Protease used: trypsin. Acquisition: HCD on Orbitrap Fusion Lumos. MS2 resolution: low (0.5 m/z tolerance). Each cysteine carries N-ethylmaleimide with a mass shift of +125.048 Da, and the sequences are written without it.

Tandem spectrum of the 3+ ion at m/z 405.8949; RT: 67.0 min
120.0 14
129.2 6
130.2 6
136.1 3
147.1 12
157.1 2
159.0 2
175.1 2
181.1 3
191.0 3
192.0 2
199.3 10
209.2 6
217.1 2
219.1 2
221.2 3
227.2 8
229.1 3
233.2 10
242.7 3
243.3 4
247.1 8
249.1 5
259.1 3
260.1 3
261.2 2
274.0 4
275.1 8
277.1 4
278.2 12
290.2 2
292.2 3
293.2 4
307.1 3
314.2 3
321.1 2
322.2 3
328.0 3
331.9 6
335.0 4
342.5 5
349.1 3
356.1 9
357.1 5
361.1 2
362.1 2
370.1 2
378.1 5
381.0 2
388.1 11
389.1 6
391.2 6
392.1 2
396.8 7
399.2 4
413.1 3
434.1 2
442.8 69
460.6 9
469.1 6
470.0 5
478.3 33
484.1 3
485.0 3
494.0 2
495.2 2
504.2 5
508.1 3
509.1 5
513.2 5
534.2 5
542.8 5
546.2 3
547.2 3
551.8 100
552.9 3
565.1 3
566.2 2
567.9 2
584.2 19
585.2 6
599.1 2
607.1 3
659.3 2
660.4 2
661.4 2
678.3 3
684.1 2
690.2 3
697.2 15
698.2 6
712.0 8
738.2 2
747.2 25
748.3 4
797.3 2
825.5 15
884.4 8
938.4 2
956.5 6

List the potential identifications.
- IFAHGWLLMK	99%

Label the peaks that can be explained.
120.0 immonium F; 147.1 y(1); 233.2 a(2); 278.2 y(2); 391.2 y(3); 392.1 y(3) 13C; 442.8 y(7)^2+; 460.6 b(8)-H2O^2+; 478.3 y(8)^2+; 504.2 y(4); 551.8 y(9)^2+; 747.2 y(6); 748.3 y(6) 13C; 825.5 b(7); 884.4 y(7)

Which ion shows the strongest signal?
The identity of the m/z 551.8 peak is y(9)^2+: the last 9 residues (FAHGWLLMK), charge 2+.

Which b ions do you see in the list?
b7.

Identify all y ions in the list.
y1, y2, y3, y4, y6, y7, y8 and y9.